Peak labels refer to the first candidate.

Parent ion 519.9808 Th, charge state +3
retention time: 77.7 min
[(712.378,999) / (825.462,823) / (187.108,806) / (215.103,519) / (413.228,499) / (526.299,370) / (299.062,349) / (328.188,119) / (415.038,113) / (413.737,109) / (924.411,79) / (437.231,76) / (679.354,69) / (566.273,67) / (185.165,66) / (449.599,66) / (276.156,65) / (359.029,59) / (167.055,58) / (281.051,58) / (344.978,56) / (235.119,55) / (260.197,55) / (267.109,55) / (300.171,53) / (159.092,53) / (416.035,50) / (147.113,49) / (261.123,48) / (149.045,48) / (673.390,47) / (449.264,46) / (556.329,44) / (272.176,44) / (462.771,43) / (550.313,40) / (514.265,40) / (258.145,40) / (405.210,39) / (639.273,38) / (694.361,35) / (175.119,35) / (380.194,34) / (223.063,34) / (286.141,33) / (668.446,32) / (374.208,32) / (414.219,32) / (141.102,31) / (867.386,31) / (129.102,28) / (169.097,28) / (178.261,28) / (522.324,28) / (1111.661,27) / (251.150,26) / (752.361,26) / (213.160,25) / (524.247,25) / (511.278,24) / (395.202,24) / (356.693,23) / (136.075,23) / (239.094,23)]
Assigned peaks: y1 +R = 175.119, y6 = 668.446, y9 +WEK = 1111.661, y9(2+) = 556.329, y11(2+) +PH = 673.390, y11(3+) = 449.264, b2 +LV = 213.160, b7-NH3(2+) = 437.231, a2 = 185.165, W immonium = 159.092, y11(3+) 13C = 449.599
Top candidate: LVPHWEKPIIIGR, 85%
Modified residues: none; Chemical formula: C75H120N20O16; Bonds covered: 4 of 12; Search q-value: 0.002; Order taken from the database: L1-V2, P3-H4, W5-K7, P8-G12

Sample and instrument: Sample details: organism: Saccharomyces cerevisiae. Protease used: trypsin. Acquired with HCD fragmentation.